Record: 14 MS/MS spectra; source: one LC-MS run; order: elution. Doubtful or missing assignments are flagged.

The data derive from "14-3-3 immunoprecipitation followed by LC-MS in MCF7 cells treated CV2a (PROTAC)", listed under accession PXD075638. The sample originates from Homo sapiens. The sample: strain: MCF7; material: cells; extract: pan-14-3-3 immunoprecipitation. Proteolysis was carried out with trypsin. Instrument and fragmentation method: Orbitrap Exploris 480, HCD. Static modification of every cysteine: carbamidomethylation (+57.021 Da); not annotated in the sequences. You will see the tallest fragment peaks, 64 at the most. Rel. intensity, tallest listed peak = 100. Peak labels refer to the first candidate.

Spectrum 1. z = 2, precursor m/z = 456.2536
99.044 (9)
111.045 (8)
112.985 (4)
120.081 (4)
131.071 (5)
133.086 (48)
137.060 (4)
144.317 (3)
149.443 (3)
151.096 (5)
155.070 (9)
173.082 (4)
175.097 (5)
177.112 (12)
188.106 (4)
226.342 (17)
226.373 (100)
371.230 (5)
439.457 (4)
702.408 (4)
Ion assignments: no assignments
Best candidate: unidentified

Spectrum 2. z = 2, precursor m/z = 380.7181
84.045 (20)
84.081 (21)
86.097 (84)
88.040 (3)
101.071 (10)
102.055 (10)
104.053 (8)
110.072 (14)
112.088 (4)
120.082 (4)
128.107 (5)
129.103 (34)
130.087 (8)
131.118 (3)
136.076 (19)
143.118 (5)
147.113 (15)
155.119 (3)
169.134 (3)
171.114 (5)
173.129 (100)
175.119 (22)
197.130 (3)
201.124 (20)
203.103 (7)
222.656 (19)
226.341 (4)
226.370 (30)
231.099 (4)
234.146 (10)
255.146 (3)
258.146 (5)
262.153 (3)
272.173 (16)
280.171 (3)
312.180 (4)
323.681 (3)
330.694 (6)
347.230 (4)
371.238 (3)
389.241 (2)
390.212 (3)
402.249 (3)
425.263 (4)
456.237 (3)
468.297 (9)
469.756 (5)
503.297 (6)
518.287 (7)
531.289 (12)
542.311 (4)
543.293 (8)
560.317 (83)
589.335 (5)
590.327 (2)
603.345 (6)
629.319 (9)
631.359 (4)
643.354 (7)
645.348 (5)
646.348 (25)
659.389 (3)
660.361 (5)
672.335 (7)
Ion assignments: y1+ +R (175.12), y2+ +S (262.15), y3+ +Q (390.21), y4+ +L (503.30), y5+ +G (560.32), y6+ +V (659.39), b2+ +TV (201.12), b3+ +G (258.15), y5-H2O+ (542.31), y5-NH3+ (543.29), a2+ (173.13), int GL-CO (143.12), int GL (171.11), immonium Q-NH3 (84.05), immonium L/I (86.10), immonium Q (101.07), immonium R-NH3 (112.09)
Best candidate: TVGLQSR [95%]
From protein: Very-long-chain 3-oxoacyl-CoA reductase (HSD17B12, Q53GQ0)
Position in protein: 262-268

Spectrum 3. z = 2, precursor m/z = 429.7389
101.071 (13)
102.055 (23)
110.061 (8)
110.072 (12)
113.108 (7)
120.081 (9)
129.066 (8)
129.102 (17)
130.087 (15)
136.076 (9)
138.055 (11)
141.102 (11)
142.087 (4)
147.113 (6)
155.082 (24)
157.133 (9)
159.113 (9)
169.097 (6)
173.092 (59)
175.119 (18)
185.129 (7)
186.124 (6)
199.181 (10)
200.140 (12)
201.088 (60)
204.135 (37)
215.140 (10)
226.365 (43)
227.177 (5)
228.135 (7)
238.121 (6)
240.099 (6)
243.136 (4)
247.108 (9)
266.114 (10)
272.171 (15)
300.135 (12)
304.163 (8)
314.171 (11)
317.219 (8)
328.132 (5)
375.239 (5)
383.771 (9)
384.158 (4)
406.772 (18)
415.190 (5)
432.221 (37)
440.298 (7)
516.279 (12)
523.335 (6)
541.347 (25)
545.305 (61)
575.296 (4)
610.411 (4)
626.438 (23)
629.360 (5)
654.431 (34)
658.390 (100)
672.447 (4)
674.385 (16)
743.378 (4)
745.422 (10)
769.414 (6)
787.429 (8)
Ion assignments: y1+ +R (175.12), y2+ +E (304.16), y3+ +Q (432.22), y4+ +L (545.31), y5+ +L (658.39), y6+ +E (787.43), b2+ +AE (201.09), b3+ +L (314.17), y3-NH3+ (415.19), y6-H2O+ (769.41), a2+ (173.09), immonium Q (101.07), immonium E (102.06)
Best candidate: AELLQER [95%]

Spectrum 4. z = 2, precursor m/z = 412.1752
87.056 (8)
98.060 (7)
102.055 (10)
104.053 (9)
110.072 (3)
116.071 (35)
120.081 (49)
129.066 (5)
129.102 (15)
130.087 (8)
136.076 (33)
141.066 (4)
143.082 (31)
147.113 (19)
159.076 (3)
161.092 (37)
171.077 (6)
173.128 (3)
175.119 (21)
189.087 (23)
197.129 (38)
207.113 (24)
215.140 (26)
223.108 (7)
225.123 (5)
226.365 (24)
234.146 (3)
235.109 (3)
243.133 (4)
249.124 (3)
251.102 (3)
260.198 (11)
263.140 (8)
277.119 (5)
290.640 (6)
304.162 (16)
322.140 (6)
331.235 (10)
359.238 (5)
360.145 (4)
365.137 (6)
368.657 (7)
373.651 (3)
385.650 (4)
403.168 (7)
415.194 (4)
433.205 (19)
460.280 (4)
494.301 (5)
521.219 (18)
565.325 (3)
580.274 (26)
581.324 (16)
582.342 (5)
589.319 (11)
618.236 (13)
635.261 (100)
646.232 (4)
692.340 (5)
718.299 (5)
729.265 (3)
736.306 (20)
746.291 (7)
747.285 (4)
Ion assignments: no assignments
Best candidate: not identified

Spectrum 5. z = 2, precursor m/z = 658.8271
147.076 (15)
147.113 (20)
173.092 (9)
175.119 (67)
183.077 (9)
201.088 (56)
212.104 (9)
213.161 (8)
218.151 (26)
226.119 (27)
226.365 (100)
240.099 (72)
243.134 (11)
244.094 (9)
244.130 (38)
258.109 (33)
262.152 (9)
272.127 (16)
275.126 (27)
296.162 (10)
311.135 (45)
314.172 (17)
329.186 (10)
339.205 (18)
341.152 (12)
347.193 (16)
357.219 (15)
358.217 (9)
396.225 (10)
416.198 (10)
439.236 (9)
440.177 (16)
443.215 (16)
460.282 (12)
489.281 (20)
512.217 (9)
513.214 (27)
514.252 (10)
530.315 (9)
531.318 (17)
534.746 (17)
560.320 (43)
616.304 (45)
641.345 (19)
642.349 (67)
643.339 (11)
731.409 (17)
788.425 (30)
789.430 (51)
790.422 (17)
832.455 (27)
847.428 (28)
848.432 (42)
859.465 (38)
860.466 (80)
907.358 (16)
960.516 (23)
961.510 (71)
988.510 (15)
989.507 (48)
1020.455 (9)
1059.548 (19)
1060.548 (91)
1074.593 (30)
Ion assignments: no assignments
Best candidate: none found

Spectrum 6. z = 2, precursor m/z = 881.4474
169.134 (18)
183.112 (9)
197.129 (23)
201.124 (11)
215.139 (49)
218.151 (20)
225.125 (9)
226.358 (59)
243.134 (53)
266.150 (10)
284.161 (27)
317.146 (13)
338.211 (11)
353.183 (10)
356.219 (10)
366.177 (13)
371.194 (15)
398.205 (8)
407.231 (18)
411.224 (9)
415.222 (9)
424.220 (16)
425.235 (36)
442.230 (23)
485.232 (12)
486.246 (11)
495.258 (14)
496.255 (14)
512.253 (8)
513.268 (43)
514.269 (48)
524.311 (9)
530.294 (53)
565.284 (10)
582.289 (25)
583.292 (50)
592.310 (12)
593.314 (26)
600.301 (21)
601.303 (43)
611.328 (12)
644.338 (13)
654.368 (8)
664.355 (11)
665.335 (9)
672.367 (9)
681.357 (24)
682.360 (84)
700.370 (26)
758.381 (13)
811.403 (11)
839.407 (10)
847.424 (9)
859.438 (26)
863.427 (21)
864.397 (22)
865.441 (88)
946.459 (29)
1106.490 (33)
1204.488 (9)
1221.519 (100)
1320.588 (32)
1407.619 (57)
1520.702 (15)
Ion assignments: no assignments
Best candidate: no confident match

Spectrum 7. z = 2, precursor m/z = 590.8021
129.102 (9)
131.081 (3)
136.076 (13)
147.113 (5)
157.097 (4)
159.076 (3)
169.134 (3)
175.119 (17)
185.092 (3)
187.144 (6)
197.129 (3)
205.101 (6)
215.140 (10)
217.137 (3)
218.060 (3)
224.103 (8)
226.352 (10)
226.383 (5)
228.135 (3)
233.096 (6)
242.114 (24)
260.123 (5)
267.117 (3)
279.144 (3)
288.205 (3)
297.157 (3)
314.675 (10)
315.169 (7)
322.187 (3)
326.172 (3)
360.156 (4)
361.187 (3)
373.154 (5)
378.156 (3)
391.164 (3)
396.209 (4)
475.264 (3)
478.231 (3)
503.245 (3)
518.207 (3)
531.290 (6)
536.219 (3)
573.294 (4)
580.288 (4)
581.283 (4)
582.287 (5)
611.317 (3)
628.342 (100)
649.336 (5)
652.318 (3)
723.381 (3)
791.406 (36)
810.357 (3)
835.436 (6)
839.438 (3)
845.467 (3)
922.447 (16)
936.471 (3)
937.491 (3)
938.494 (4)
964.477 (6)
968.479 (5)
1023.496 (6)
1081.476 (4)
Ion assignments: y1+ +R (175.12), y5+ (475.26), y7+ +TF (723.38), b2+ +LN (228.14), prec-NH3++ (582.29)
Best candidate: LNTETFGVSGR [25%] / anything else [75%]

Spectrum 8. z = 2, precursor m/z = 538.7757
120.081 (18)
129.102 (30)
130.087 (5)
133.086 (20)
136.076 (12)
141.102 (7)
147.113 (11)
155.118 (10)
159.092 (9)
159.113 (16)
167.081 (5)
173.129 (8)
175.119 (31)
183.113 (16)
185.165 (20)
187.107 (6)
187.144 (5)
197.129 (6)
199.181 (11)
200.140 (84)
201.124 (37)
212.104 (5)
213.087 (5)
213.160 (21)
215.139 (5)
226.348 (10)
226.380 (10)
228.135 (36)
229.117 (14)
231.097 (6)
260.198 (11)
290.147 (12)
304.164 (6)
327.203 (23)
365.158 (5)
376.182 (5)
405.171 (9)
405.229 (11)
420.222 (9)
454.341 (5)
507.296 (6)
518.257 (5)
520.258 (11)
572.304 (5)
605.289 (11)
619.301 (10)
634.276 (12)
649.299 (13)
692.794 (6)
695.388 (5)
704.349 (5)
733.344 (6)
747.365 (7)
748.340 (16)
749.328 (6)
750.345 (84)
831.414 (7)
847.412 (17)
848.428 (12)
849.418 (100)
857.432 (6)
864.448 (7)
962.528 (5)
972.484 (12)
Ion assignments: y1+ +R (175.12), y3+ +VM (405.23), y4+ +D (520.26), y5+ +E (649.30), y6+ +T (750.35), y7+ +V (849.42), b2+ +NL (228.14), b3+ +V (327.20), a2+ (200.14), int VT-CO (173.13), int VT-H2O (183.11), int LV-CO (185.17), int VT (201.12), int TE-H2O (213.09), int LV (213.16), int TE (231.10)
Best candidate: NLVTEDVMR [95%]
From protein: Glucose-6-phosphate isomerase (GPI, P06744)
Position in protein: 58-66

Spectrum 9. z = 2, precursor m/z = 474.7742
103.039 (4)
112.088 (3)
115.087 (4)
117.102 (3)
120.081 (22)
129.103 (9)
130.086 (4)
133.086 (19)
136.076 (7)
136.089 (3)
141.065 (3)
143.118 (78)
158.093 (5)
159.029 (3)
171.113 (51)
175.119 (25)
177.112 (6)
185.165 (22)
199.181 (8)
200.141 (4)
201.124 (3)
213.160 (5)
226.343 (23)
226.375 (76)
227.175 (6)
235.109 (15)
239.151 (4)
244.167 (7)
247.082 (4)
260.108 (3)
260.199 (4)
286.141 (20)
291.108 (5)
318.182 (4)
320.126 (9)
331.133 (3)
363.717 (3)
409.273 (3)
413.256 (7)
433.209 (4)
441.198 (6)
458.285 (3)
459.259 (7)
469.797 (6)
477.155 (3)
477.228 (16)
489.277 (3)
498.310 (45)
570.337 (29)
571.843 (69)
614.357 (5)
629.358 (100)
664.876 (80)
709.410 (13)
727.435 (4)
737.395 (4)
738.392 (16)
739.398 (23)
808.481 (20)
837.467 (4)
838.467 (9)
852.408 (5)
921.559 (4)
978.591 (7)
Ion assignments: no assignments
Best candidate: not identified

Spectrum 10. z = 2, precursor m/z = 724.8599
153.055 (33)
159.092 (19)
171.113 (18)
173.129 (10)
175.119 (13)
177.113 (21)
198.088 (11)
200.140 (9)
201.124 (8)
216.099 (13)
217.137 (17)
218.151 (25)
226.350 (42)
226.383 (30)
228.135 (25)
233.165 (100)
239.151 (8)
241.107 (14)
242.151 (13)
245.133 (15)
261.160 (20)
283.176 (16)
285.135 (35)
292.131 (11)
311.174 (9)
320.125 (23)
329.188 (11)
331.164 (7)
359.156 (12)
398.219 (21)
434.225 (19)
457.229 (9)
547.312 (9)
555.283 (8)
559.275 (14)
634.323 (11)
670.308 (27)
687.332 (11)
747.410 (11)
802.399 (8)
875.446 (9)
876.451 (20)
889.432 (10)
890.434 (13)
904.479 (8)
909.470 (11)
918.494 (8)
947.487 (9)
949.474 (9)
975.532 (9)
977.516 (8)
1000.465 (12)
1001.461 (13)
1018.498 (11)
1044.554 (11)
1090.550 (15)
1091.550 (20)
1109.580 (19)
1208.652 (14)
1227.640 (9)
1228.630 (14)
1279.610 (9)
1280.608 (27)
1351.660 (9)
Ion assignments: no assignments
Best candidate: no reliable match

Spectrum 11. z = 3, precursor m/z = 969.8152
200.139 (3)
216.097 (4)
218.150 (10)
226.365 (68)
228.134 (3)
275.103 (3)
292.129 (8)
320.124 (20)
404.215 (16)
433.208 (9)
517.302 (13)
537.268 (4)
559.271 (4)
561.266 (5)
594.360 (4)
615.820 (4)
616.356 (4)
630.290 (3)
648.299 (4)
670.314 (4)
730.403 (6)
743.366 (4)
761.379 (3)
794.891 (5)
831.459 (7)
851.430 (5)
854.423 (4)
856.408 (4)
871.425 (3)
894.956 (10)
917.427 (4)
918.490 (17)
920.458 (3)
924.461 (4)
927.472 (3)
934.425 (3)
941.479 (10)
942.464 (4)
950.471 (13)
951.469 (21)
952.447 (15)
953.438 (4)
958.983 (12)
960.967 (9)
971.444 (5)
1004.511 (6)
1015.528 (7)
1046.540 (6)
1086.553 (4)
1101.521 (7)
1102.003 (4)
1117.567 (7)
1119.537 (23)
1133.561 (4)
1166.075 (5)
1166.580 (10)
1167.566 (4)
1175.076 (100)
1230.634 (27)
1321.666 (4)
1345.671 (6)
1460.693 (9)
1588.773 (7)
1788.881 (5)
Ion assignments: no assignments
Best candidate: no reliable match

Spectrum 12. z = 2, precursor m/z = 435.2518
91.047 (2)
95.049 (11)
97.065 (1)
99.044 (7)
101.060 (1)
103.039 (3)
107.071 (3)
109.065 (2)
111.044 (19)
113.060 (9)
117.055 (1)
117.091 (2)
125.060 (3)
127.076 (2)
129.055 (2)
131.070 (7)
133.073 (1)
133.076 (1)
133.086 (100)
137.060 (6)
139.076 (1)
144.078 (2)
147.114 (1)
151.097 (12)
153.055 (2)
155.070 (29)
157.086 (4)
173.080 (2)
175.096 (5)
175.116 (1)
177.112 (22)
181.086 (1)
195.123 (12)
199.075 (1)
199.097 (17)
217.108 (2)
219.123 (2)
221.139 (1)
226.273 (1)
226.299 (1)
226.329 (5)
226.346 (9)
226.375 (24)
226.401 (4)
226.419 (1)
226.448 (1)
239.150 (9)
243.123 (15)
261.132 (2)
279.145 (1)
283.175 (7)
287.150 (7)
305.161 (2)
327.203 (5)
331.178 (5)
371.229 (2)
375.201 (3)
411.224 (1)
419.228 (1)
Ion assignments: no assignments
Best candidate: not identified

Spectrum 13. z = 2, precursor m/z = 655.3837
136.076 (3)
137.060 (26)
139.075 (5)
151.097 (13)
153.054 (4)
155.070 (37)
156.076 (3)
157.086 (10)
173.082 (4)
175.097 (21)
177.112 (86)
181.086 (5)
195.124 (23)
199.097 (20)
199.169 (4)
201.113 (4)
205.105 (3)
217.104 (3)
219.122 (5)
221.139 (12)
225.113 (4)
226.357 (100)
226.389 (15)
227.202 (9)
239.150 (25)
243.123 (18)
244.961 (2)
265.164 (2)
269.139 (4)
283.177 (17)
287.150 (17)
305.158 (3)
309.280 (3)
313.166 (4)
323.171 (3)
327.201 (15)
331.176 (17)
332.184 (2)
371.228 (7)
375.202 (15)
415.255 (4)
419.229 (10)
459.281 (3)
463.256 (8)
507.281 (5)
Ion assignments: no assignments
Best candidate: unknown

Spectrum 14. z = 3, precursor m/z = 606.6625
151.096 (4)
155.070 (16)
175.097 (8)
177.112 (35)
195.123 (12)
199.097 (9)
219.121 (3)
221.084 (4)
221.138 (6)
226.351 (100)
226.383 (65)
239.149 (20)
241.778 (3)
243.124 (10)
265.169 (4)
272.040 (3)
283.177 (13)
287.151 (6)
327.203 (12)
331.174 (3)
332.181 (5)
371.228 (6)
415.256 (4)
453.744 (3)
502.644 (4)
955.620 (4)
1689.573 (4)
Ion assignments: no assignments
Best candidate: no peptide assigned